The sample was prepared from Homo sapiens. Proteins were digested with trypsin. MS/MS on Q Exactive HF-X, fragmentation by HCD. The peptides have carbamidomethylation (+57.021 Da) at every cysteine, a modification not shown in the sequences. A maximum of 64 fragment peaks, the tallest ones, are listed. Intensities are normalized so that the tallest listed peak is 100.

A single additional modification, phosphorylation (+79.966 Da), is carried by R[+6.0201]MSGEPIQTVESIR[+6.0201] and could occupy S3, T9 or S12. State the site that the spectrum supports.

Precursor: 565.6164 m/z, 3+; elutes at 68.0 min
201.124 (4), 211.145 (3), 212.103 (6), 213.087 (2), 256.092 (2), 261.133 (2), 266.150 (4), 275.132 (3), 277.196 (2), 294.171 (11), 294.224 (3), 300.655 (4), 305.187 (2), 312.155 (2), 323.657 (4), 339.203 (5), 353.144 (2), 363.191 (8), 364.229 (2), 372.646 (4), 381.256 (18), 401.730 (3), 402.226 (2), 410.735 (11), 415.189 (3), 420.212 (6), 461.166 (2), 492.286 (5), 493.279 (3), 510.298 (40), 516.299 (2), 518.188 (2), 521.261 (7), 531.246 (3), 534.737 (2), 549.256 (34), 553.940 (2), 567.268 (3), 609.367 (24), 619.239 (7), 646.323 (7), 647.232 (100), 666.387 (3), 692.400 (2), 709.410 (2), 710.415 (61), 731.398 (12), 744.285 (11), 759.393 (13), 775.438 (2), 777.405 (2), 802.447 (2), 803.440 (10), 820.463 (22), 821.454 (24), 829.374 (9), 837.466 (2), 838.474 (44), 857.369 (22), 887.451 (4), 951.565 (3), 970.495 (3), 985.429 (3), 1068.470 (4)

Agreement with b5 at 647.232, y6 at 710.415 and y7 at 838.474 is found for S3 but not for T9. Ion evidence (b5 at 647.232, y6 at 710.415 and y7 at 838.474) fits S3, not S12. It sits on S3: R[+6.0201]MS[+79.9663]GEPIQTVESIR[+6.0201].

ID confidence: very strong
Marked peaks: 201.124 -> internal TV, 211.145 -> internal PI, 275.132 -> b5-H3PO4^2+, 277.196 -> y2-NH3, 294.171 -> b2, 294.224 -> y2, 305.187 -> y5^2+, 323.657 -> b6-H3PO4^2+, 339.203 -> internal PIQ, 363.191 -> b3-H3PO4, 364.229 -> y3-NH3, 372.646 -> b6^2+, 381.256 -> y3, 410.735 -> y7-H2O^2+, 420.212 -> b4-H3PO4, 461.166 -> b3, 492.286 -> y4-H2O, 510.298 -> y4, 516.299 -> y9-NH3^2+, 518.188 -> b4, 534.737 -> b9-H2O^2+, 549.256 -> b5-H3PO4, 609.367 -> y5, 619.239 -> a5, 647.232 -> b5, 692.400 -> y6-H2O, 710.415 -> y6, 744.285 -> b6, 759.393 -> b7-H3PO4, 820.463 -> y7-H2O, 821.454 -> y7-NH3, 829.374 -> a7, 838.474 -> y7, 857.369 -> b7, 887.451 -> b8-H3PO4, 951.565 -> y8, 985.429 -> b8, 1068.470 -> b9-H2O